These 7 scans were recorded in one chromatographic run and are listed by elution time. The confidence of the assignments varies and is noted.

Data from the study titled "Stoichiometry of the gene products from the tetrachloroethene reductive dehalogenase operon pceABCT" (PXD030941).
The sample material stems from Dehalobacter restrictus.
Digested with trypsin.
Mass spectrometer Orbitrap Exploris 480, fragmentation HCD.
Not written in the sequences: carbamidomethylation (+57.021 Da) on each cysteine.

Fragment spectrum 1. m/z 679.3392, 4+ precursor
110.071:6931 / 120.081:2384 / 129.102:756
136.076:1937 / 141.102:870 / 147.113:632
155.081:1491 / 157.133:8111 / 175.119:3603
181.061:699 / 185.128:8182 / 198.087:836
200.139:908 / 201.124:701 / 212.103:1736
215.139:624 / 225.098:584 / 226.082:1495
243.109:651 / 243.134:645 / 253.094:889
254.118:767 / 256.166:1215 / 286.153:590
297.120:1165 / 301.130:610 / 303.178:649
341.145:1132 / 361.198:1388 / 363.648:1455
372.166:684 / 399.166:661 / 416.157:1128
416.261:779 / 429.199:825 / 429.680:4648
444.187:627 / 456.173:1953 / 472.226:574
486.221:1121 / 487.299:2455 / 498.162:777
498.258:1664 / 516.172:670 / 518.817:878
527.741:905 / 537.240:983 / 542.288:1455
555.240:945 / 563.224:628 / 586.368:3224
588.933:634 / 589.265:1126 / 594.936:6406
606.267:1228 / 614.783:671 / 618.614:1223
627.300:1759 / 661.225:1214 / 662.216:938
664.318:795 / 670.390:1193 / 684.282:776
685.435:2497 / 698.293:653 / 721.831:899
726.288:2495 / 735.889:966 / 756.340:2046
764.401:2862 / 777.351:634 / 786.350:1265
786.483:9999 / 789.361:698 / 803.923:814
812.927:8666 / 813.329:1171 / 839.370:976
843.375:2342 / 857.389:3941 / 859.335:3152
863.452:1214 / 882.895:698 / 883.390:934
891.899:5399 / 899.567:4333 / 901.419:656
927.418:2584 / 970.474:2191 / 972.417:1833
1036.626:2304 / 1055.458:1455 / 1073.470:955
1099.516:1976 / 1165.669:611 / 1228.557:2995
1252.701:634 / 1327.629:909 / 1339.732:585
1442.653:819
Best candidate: QNAFYHDLTPGMSSEHITVVAIQR
ID confidence: 99%
Modified residues: none; From protein: UbiD family decarboxylase (GQ588_10250, A0A857DJ56); Protein's organism: Dehalobacter restrictus; Measured neutral mass: 2713.328 Da
Annotated peaks: Imm-H = 110.07, Imm-F = 120.08, Imm-Y = 136.08, int PG = 155.08, y1 = 175.12, int TV = 201.12, int LT = 215.14, b2-H2O = 225.10, b2-NH3 = 226.08, b2 = 243.11, int HD = 253.09, a3 = 286.15, b3-NH3 = 297.12, int YH = 301.13, y2 = 303.18, b6-H2O++ = 372.17, int YHD = 416.16, y3 = 416.26, b7-H2O++ = 429.68, b4-NH3 = 444.19, b8-H2O++ = 486.22, y4 = 487.30, y9++ = 518.82, b9-NH3++ = 537.24, y15+++ = 542.29, int FYHD = 563.22, y5 = 586.37, b5-H2O = 606.27, y6 = 685.44, y13++ = 735.89, y14++ = 764.40, y7 = 786.48, y15-H2O++ = 803.92, y15++ = 812.93, b7-NH3 = 859.34, y16++ = 863.45, y8 = 899.57, b8-NH3 = 972.42, y9 = 1036.63, b9-NH3 = 1073.47, y10 = 1165.67, y11 = 1252.70, y12 = 1339.73
Probable second peptide in the scan: ALAPNEDVEELTEEHWR/3 at m/z 679.99, with b2 = 185.13, b3 = 256.17, y2 = 361.20, y3 = 498.26, y4 = 627.30, y5 = 756.34, y6 = 857.39, y7 = 970.47, y8 = 1099.52, y9 = 1228.56, y10 = 1327.63, y11 = 1442.65

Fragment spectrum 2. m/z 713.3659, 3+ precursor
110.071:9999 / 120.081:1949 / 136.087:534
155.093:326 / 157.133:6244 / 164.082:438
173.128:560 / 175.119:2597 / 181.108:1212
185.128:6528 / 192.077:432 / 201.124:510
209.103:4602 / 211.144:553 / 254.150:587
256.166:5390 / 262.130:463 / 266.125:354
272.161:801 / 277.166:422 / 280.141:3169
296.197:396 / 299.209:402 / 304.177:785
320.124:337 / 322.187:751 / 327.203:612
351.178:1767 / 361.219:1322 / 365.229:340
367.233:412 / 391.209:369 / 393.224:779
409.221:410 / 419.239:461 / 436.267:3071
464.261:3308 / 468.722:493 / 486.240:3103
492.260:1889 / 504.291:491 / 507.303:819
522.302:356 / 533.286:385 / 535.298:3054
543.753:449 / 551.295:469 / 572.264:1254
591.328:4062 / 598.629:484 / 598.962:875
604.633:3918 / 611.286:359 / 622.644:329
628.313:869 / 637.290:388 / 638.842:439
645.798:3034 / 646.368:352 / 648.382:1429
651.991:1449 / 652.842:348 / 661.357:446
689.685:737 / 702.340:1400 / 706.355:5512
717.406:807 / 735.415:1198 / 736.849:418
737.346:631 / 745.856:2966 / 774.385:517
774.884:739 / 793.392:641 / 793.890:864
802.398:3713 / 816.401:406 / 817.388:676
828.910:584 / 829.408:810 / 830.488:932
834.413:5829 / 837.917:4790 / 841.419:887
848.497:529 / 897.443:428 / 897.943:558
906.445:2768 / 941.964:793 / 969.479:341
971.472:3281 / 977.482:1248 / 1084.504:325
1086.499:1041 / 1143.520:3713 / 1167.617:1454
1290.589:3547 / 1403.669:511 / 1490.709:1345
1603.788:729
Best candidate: ALAAHALSIFGDHQDVMSVR
ID confidence: 99%
Modified residues: none; From protein: Pyruvate:ferredoxin oxidoreductase (nifJ, A0A857DFJ8); Protein's organism: Dehalobacter restrictus; Measured neutral mass: 2137.076 Da
Annotated peaks: Imm-H = 110.07, Imm-F = 120.08, a2 = 157.13, int LS-CO = 173.13, y1 = 175.12, int AH-CO = 181.11, b2 = 185.13, int LS = 201.12, int AH = 209.10, int ALS-H2O = 254.15, b3 = 256.17, int HQ = 266.13, int ALS = 272.16, int AAH = 280.14, a4 = 299.21, int FGD = 320.12, int HAL = 322.19, b4 = 327.20, int AAHA = 351.18, y3 = 361.22, int LAAH = 393.22, int HALS = 409.22, a5 = 436.27, b5 = 464.26, y8++ = 486.24, y4 = 492.26, a6 = 507.30, b6 = 535.30, y9++ = 543.75, y10++ = 572.26, y5 = 591.33, y17+++ = 628.31, y11-NH3++ = 637.29, y11++ = 645.80, b7 = 648.38, y18+++ = 651.99, b13++ = 652.84, y19+++ = 689.69, y12++ = 702.34, y6 = 706.36, b8-H2O = 717.41, b8 = 735.42, y13-H2O++ = 736.85, y13-NH3++ = 737.35, y13++ = 745.86, b15++ = 774.39, b15++ iso1 = 774.88, y14-H2O++ = 793.39, y14-NH3++ = 793.89, y14++ = 802.40, y7-H2O = 816.40, y7-NH3 = 817.39, y15-H2O++ = 828.91, y15-NH3++ = 829.41, b9-H2O = 830.49, y7 = 834.41, y15++ = 837.92, b9 = 848.50, y16-H2O++ = 897.44, y16-H2O++ iso1 = 897.94, y16++ = 906.45, y17++ = 941.96, y8 = 971.47, y18++ = 977.48, y9 = 1086.50, y10 = 1143.52, b12 = 1167.62, y11 = 1290.59, y12 = 1403.67, y13 = 1490.71, y14 = 1603.79

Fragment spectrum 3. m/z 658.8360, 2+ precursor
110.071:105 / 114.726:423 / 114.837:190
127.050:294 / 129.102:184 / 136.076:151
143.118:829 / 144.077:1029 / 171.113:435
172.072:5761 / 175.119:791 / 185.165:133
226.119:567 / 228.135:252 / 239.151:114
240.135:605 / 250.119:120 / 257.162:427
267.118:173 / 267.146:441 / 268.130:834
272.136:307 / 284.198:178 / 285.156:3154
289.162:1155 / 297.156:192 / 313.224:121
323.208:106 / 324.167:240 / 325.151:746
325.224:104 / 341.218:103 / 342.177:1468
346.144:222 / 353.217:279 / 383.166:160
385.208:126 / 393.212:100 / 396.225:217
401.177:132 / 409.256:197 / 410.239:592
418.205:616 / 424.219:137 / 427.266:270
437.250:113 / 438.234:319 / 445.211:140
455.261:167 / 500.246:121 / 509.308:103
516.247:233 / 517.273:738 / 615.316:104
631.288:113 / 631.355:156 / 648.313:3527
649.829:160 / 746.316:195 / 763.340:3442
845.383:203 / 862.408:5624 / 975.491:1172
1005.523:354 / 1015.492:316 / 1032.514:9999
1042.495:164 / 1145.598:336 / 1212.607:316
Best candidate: NGIGIVDMVENR
ID confidence: 99%
Modified residues: none; From protein: Argininosuccinate synthase (argG, A0A857DFM7); Protein's organism: Dehalobacter restrictus; Measured neutral mass: 1315.657 Da
Annotated peaks: int GI-CO = 143.12, a2 = 144.08, int GI = 171.11, b2 = 172.07, y1 = 175.12, int GIG = 228.14, a3 = 257.16, b3-H2O = 267.15, b3-NH3 = 268.13, y2-NH3 = 272.14, int IGI = 284.20, b3 = 285.16, y2 = 289.16, b4-H2O = 324.17, b4-NH3 = 325.15, int GIGI = 341.22, b4 = 342.18, int VDM = 346.14, int GIVD = 385.21, y3-NH3 = 401.18, y3 = 418.21, a5 = 427.27, b5-H2O = 437.25, b5-NH3 = 438.23, int VDMV = 445.21, b5 = 455.26, y4-NH3 = 500.25, y4 = 517.27, y5-NH3 = 631.29, y5 = 648.31, parent-H2O++ = 649.83, y6-NH3 = 746.32, y6 = 763.34, y7-NH3 = 845.38, y7 = 862.41, y8 = 975.49, y9-NH3 = 1015.49, y9 = 1032.51, y10 = 1145.60

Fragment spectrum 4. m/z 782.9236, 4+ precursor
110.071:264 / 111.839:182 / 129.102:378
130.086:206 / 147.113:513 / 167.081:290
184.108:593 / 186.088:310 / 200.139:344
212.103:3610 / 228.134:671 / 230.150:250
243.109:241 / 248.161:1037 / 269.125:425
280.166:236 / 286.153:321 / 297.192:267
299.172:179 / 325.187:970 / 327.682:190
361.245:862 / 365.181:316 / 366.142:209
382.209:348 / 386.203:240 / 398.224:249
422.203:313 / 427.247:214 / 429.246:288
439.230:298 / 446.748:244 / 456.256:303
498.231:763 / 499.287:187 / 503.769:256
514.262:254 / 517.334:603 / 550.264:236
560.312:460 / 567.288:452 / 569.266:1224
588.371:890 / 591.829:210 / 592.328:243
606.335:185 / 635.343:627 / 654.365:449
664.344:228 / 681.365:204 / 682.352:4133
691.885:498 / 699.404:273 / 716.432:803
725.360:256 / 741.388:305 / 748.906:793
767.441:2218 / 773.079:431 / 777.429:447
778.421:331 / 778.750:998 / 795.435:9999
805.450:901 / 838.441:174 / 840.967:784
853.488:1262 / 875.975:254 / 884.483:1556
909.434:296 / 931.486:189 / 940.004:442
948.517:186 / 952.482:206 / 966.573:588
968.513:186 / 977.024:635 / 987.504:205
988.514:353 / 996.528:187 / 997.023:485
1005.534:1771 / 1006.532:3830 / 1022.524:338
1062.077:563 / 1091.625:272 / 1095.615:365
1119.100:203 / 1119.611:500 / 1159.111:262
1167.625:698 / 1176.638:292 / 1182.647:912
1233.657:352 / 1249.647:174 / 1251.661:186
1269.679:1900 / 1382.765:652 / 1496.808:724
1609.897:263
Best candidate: ERPDALLPNLGGQSALNLSSELHQAGVLTK
ID confidence: 99%
Modified residues: none; From protein: Carbamoyl-phosphate synthase large subunit (carB, A0A857DFD0); Protein's organism: Dehalobacter restrictus; Measured neutral mass: 3127.665 Da
Annotated peaks: Imm-H = 110.07, y1-H2O = 129.10, y1-NH3 = 130.09, y1 = 147.11, int PN-CO = 184.11, int GQ = 186.09, int NL-CO = 200.14, int PN = 212.10, int NL = 228.13, y2-H2O = 230.15, int GGQ = 243.11, y2 = 248.16, b2-NH3 = 269.13, b2 = 286.15, int ALN = 299.17, int LPN = 325.19, y3 = 361.25, int PNLG = 382.21, int SALN = 386.20, b7++ = 398.22, y8++ = 427.25, int PNLGG = 439.23, b8++ = 446.75, b4 = 498.23, b9++ = 503.77, y5 = 517.33, b10++ = 560.31, int PNLGGQ = 567.29, b5 = 569.27, y6 = 588.37, y11++ = 591.83, y11++ iso1 = 592.33, y12++ = 635.34, b6-H2O = 664.34, b13++ = 681.37, b6 = 682.35, y13++ = 691.89, y7-NH3 = 699.40, y7 = 716.43, y14++ = 748.91, a7 = 767.44, b7-H2O = 777.43, parent-H2O++++ = 778.42, y23+++ = 778.75, b7 = 795.44, y15++ = 805.45, y16++ = 840.97, y8 = 853.49, y17-NH3++ = 875.98, y17++ = 884.48, y18-NH3++ = 940.00, y18++ = 948.52, y9 = 966.57, y19-NH3++ = 968.51, y19++ = 977.02, b9-H2O = 988.51, y20-H2O++ = 996.53, y20-NH3++ = 997.02, y20++ = 1005.53, b9 = 1006.53, y21++ = 1062.08, a10 = 1091.63, y10 = 1095.62, y22++ = 1119.10, b10 = 1119.61, y23-NH3++ = 1159.11, y23++ = 1167.63, b11 = 1176.64, y11 = 1182.65, b12 = 1233.66, y12-H2O = 1251.66, y12 = 1269.68, y13 = 1382.77, y14 = 1496.81, y15 = 1609.90

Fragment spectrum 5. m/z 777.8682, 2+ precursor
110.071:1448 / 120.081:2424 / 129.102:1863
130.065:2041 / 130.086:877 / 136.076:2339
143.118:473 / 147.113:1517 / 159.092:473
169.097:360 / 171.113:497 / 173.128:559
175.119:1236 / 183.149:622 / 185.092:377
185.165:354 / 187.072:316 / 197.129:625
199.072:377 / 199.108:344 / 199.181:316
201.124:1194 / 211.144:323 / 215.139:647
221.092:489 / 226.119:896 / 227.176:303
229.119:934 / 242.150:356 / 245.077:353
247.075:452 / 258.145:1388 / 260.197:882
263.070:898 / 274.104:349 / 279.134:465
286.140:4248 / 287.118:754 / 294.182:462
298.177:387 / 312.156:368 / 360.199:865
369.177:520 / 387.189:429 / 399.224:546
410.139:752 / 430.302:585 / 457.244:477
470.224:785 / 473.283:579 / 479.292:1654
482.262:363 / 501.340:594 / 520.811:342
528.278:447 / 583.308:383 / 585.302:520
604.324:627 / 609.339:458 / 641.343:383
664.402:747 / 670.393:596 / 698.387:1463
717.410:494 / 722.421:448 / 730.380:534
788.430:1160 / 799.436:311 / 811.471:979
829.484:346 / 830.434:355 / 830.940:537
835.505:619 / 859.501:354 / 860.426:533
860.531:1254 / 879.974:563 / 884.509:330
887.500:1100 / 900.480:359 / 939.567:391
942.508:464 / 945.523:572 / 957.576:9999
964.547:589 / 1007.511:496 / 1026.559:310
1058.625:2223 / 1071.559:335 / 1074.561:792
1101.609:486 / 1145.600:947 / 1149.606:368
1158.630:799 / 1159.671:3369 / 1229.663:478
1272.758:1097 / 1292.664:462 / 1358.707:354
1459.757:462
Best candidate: M(+15.99)DFAEDLIMIGQR
ID confidence: 90%
Modified residues: oxidation on M1; From protein: Gamma-glutamyl phosphate reductase (proA, A0A857DIY0); Protein's organism: Dehalobacter restrictus; Measured neutral mass: 1553.722 Da
Annotated peaks: Imm-F = 120.08, y1 = 175.12, b2-CH4SO = 199.07, b2 = 263.07, y3 = 360.20, b3 = 410.14, y4 = 473.28, y5 = 604.32, y6 = 717.41, y8 = 945.52, y9 = 1074.56, y10 = 1145.60, y11 = 1292.66

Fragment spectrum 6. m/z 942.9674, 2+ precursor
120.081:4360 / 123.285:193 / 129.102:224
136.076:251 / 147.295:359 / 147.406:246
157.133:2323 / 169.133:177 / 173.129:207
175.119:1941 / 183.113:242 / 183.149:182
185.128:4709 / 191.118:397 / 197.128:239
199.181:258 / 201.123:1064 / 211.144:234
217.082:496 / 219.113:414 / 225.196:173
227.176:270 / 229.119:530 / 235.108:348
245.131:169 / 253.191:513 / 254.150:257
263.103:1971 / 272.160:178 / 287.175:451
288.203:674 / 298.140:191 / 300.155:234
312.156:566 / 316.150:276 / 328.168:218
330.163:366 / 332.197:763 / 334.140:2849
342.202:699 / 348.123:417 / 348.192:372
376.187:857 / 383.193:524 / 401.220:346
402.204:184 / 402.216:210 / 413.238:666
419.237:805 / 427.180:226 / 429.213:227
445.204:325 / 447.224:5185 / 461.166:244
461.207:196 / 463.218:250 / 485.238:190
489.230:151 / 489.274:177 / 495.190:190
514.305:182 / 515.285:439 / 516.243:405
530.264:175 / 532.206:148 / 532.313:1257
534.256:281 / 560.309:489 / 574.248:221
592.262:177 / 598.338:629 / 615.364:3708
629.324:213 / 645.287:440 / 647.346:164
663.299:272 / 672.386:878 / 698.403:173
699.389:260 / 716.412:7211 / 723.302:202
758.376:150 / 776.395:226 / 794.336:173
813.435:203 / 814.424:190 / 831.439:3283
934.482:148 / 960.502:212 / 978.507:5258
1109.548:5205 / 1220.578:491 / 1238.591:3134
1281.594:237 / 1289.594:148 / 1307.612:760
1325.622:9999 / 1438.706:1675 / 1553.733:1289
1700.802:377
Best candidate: LAFDISEMFDTPVMLR
ID confidence: 99%
Modified residues: none; From protein: Indolepyruvate oxidoreductase subunit IorA (iorA, A0A857DFS6); Protein's organism: Dehalobacter restrictus; Measured neutral mass: 1883.920 Da
Annotated peaks: Imm-F = 120.08, a2 = 157.13, int PV-CO = 169.13, int IS-CO = 173.13, y1 = 175.12, int IS-H2O = 183.11, b2 = 185.13, int AF-CO = 191.12, int PV = 197.13, int IS = 201.12, int SE = 217.08, int AF = 219.11, int DI = 229.12, int FD-CO = 235.11, int ML = 245.13, int FD = 263.10, y2 = 288.20, int DIS-H2O = 298.14, int DIS = 316.15, int PVM = 328.17, b3 = 332.20, int AFD = 334.14, int SEM = 348.12, int FDI = 376.19, y3-NH3 = 402.22, b4-H2O = 429.21, b4 = 447.22, int ISEM = 461.21, int FDIS = 463.22, int SEMF = 495.19, a5 = 532.31, b5 = 560.31, y5-NH3 = 598.34, y5 = 615.36, b6-H2O = 629.32, b6 = 647.35, y6-H2O = 698.40, y6-NH3 = 699.39, y6 = 716.41, b7-H2O = 758.38, y7-H2O = 813.44, y7 = 831.44, y8-H2O = 960.50, y8 = 978.51, y9 = 1109.55, y10-H2O = 1220.58, y10 = 1238.59, y11-H2O = 1307.61, y11 = 1325.62, y12 = 1438.71, y13 = 1553.73, y14 = 1700.80

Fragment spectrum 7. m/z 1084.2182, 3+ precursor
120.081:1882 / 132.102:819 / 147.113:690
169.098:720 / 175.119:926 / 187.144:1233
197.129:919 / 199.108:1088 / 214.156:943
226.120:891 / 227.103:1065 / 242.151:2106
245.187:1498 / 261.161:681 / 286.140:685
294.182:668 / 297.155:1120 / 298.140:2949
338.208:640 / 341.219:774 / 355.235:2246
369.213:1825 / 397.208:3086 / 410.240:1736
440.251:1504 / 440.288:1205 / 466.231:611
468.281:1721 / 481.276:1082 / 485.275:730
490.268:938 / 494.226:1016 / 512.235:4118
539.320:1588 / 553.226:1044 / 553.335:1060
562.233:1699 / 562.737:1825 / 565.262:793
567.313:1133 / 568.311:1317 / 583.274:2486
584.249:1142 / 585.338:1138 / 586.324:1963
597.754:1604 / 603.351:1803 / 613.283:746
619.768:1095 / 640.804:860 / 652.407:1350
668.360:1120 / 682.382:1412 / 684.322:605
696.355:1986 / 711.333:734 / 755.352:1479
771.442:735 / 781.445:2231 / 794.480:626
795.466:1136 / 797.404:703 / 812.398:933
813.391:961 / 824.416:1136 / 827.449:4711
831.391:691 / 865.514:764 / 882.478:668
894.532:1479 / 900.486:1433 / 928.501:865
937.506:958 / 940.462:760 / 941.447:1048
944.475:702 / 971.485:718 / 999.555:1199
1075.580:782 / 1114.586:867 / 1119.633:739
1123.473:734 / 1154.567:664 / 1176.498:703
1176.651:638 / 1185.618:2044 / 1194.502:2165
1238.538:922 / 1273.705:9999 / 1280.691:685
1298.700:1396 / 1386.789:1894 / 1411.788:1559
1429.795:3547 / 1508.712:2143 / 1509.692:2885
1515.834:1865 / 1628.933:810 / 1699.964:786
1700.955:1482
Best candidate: TIPQAIASLLAFNSDSLPEENVQNMTTAFK
ID confidence: 60%
Measured neutral mass: 3249.633 Da
Annotated peaks: Imm-F = 120.08, y1 = 147.11, a2 = 187.14, b2-H2O = 197.13, y2 = 294.18, b4 = 440.25, y5 = 567.31, y7 = 812.40, y8 = 940.46, y13 = 1508.71